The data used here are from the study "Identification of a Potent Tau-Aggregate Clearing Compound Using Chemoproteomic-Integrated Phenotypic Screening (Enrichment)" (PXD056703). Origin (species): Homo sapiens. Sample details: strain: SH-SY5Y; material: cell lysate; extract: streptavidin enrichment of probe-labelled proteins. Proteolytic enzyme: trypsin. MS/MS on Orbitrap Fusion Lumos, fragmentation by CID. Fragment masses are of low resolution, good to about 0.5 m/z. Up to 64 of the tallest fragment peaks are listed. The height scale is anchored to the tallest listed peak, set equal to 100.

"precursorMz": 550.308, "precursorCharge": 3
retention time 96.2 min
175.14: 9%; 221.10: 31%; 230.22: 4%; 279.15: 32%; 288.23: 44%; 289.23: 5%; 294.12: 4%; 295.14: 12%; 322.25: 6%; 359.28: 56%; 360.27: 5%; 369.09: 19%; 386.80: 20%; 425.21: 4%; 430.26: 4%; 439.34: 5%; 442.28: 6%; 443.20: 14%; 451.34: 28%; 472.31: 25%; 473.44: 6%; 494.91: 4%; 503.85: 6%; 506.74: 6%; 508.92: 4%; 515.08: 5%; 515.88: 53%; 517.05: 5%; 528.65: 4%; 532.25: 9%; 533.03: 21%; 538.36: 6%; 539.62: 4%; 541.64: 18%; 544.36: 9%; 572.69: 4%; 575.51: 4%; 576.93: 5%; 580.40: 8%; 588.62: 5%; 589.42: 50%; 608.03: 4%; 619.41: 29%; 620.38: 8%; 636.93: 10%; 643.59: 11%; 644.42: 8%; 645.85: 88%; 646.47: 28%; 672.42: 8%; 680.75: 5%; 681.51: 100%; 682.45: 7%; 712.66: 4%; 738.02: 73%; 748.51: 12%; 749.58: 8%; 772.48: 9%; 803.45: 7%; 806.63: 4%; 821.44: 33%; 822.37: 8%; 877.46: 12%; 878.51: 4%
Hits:
1. K[TMT6plex]ADVEEEFLALR - fairly high, 95%
PTMs: a TMT 6/10/11-plex tag on K1; Formula: C71[13C]4H122N17[15N]O23; Calculated mass: 1647.9035 Da; Matched intensity: 68%; Bond coverage: 10 of 11; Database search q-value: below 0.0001; Protein's organism: Homo sapiens; Order not fixed by the main ion series: A2-D3
Ions assigned:
175.14,y1
288.23,y2
322.25,b4++
359.28,y3
360.27,y3 isotope
386.80,b5++
439.34,y7++
451.34,b6++
472.31,y4
473.44,y4 isotope
503.85,y8++
515.88,b7++
544.36,b3
580.40,b8-H2O++
589.42,b8++
619.41,y5
620.38,y5 isotope
636.93,b9-H2O++
645.85,b9++
646.47,y11++
672.42,b10-H2O++
681.51,b10++
738.02,b11++
748.51,y6
772.48,b5
877.46,y7
878.51,y7 isotope